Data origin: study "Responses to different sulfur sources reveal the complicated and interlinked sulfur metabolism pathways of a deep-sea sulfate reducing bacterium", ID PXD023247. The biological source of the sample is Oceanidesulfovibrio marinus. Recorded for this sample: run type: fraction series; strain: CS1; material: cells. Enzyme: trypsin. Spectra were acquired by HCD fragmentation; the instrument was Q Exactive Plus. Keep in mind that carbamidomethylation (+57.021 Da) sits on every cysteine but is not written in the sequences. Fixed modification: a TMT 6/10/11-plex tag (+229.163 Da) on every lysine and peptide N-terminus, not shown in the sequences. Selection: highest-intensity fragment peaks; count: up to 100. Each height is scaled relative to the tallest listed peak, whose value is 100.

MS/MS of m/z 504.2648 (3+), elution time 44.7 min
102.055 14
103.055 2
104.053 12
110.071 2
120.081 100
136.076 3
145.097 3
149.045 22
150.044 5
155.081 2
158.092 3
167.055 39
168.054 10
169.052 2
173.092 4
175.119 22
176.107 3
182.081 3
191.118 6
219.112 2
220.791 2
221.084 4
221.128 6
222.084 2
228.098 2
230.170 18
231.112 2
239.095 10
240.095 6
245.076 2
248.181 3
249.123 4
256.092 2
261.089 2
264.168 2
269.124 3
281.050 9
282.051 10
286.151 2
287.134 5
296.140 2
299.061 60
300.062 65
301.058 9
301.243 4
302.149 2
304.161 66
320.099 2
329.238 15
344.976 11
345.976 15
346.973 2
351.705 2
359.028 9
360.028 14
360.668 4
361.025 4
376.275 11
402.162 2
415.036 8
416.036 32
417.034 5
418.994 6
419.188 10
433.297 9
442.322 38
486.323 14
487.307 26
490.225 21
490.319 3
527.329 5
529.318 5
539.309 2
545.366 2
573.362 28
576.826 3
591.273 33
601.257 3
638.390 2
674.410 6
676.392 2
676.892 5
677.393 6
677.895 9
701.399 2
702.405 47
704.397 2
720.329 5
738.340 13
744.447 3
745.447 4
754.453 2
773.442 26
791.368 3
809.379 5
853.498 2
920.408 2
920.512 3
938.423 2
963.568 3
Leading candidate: VLMEAFTADER - 99%
Modified residues: only the fixed ones
Elemental formula: C63[13C]4H108N15[15N]O21S
Calculated monoisotopic mass: 1509.7700 Da
Explained intensity: 52%
Protein's organism: Oceanidesulfovibrio marinus
Precursor neutral mass: 1509.773 Da
Peak annotations: imm E (102.055); imm M (104.053); imm F (120.081); internal TA-CO (145.097); internal TA-H2O (155.081); y1-NH3 (158.092); internal TA (173.092); y1 (175.119); internal AF-CO (191.118); internal AF (219.112); internal FT-CO (221.128); cleaved tag (230.170); internal FT-H2O (231.112); internal DE (245.076); internal FT (249.123); internal ME (261.089); y2-H2O (286.151); y2-NH3 (287.134); y5(2+) (296.140); a1 (301.243); y2 (304.161); b1 (329.238); y6-H2O(2+) (360.668); y3-NH3 (402.162); y3 (419.188); b2 (442.322); y4 (490.225); a3 (545.366); b3 (573.362); y5 (591.273); a4 (674.410); b4 (702.405); y6-H2O (720.329); y6 (738.340); a5 (745.447); b5 (773.442); y7-H2O (791.368); y7 (809.379); y8-H2O (920.408); b6 (920.512); y8 (938.423)